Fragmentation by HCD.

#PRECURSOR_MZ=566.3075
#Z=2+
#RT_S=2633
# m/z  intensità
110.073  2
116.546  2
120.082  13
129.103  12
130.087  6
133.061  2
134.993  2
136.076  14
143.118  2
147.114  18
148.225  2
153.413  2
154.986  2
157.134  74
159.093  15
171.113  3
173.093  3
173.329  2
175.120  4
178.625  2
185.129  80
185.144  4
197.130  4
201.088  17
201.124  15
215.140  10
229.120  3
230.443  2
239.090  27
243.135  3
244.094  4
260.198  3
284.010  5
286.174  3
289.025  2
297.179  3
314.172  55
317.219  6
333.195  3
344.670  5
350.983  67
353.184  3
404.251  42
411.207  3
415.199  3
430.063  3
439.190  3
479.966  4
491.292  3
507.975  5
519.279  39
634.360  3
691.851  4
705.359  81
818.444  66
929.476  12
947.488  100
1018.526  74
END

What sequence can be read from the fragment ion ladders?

Precursor neutral mass is 1130.600 Da (m/z 566.3075, charge state 2+).

Take water plus a proton (19.018) as the start and read the y series from the C-terminus:
y1 147.114: +128.096 = K
y2 260.198: +113.084 = L/I
y3 317.219: +57.021 = G
y4 404.251: +87.032 = S
y5 519.279: +115.028 = D
y6 705.359: +186.080 = W
y7 818.444: +113.085 = L/I
y8 947.488: +129.044 = E
y9 1018.526: +71.038 = A
Difference between MH+ and the last y ion: 113.08 = L/I

b-ion series, N-terminus onward, starting at 1.007 (a proton):
b2 185.129: +184.122 = a gap that may be A + L/I (this step gives no order)
b3 314.172: +129.043 = E

Match: IAELWDSGIK, calculated mass 1130.597 Da. The steps do not tell L from I, so the letters chosen there are not shown by the ladders.

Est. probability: 0.99
Peak assignments:
mz,ion
147.114,y_1
260.198,y_2
317.219,y_3
404.251,y_4
519.279,y_5
705.359,y_6
353.184,y_6^2+
818.444,y_7
947.488,y_8
1018.526,y_9
185.129,b_2
314.172,b_3
129.103,y_1-18
130.087,y_1-17
344.670,y_6-17^2+
929.476,y_8-18
157.134,a_2
286.174,a_3
143.118,internal GI-28
171.113,internal GI
173.093,internal AE-28
201.088,internal AE
215.140,internal EL-28
243.135,internal EL
415.199,internal LWD
159.093,immonium W